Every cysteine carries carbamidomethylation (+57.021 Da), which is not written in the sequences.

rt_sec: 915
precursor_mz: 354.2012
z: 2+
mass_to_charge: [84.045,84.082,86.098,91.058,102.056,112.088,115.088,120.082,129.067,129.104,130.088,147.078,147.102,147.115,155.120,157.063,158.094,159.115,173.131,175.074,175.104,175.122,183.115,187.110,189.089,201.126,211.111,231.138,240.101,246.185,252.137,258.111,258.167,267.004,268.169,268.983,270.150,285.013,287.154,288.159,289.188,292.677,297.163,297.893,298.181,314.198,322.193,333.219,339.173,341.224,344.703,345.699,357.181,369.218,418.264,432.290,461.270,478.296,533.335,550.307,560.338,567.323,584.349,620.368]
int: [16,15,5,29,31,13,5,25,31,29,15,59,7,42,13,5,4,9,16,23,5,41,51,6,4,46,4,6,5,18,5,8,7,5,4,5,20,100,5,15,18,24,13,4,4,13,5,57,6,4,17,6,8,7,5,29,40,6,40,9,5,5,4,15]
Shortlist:
1. SSTVSVK	firm, 99%
PTMs: none | Formula: C29H54N8O12 | Intensity explained: 38% | Backbone bonds with an ion: 6 of 6 | Order not fixed by the main ion series: none
Fragment matches: 147.115 = y1, 246.185 = y2, 333.219 = y3, 432.290 = y4, 533.335 = y5, 620.368 = y6, 175.074 = b2, 129.104 = y1-18, 130.088 = y1-17, 258.167 = y5-18^2, 157.063 = b2-18, 258.111 = b3-18, 357.181 = b4-18, 147.078 = a2, 345.699 = p-17^2, 270.150 = int STV-18, 288.159 = int STV, 84.082 = Imm-K-17

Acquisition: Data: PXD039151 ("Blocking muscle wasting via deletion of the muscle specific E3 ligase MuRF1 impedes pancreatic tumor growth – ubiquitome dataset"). Source species: Mus musculus. For digestion, trypsin was used. Instrument: Orbitrap Fusion Lumos, HCD.